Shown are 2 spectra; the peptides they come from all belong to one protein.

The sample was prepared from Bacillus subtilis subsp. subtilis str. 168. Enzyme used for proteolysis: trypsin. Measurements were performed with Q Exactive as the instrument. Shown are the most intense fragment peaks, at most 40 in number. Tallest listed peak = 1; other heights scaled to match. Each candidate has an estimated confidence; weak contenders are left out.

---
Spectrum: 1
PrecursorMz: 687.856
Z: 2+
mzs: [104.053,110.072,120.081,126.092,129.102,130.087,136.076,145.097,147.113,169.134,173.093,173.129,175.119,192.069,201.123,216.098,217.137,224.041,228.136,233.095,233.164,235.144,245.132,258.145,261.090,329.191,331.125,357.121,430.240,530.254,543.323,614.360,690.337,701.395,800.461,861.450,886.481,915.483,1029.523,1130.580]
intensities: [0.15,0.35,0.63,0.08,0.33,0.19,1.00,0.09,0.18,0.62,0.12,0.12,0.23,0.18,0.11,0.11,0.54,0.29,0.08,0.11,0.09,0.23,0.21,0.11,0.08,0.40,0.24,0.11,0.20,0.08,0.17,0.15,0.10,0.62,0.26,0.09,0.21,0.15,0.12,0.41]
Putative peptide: LMTNDVSALTPGR
Estimated confidence: 99%
Annotated peaks: 104.053 -> immonium M, 175.119 -> y1, 217.137 -> a2, 245.132 -> b2, 258.145 -> internal-VSA, 329.191 -> y3, 331.125 -> internal-TND, 430.240 -> y4, 543.323 -> y5, 614.360 -> y6, 701.395 -> y7, 800.461 -> y8, 915.483 -> y9, 1029.523 -> y10, 1130.580 -> y11

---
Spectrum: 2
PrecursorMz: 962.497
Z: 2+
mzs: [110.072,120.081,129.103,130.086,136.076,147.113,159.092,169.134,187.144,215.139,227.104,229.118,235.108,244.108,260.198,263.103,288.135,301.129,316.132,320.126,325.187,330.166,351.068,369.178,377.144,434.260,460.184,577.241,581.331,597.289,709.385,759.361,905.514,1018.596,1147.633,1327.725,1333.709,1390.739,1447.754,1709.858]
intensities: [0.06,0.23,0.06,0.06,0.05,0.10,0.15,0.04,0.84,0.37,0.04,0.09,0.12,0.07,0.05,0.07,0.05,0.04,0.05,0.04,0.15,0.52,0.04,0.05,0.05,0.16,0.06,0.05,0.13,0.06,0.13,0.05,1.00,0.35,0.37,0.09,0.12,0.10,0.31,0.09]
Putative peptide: TIDFGGWELPVQFSSIK
Estimated confidence: 99%
Annotated peaks: 120.081 -> immonium F, 129.103 -> y1-H2O, 130.086 -> y1-NH3, 147.113 -> y1, 159.092 -> immonium W, 187.144 -> a2, 215.139 -> b2, 229.118 -> internal-ID, 235.108 -> internal-FS, 244.108 -> internal-GW, 260.198 -> y2, 263.103 -> internal-DF, 288.135 -> internal-WE-CO, 301.129 -> internal-GGW, 316.132 -> internal-WE, 320.126 -> internal-DFG, 325.187 -> internal-PVQ, 330.166 -> b3, 377.144 -> internal-DFGG, 434.260 -> y4, 581.331 -> y5, 709.385 -> y6, 905.514 -> y8, 1018.596 -> y9, 1147.633 -> y10, 1333.709 -> y11, 1390.739 -> y12, 1447.754 -> y13, 1709.858 -> y15

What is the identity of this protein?
Aminomethyltransferase (gcvT, P54378).

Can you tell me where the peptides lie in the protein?
TIDFGGWELPVQFSSIK (18-34), LMTNDVSALTPGR (69-81).

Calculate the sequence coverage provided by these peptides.
8% of the sequence (30 out of 362 residues).